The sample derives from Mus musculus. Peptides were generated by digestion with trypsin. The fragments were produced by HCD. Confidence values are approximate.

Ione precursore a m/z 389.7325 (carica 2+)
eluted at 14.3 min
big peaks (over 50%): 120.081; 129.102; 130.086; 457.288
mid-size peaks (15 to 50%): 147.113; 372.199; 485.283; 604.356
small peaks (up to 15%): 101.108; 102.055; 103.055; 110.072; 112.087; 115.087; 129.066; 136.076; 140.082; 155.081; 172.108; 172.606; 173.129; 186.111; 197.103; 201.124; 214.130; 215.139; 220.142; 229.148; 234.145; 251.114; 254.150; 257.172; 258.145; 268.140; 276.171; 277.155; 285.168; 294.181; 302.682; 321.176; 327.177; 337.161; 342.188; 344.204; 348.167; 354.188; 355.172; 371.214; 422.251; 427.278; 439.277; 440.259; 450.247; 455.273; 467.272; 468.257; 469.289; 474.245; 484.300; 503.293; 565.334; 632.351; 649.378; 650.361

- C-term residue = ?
  Lysine [K].

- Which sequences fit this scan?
    GRASIFK (confidence 98%)

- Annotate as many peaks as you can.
  147.113 y1+ +K
294.181 y2+ +F
565.334 y5+ +ASI
214.130 b2+ +GR
285.168 b3+ +A
372.199 b4+ +S
485.283 b5+ +I
632.351 b6+ +F
129.102 y1-H2O+
130.086 y1-NH3+
276.171 y2-H2O+
277.155 y2-NH3+
197.103 b2-NH3+
268.140 b3-NH3+
354.188 b4-H2O+
355.172 b4-NH3+
467.272 b5-H2O+
468.257 b5-NH3+
257.172 a3+
344.204 a4+
457.288 a5+
604.356 a6+
173.129 int. SI-CO
201.124 int. SI
101.108 K immonium
112.087 R-NH3 immonium
120.081 F immonium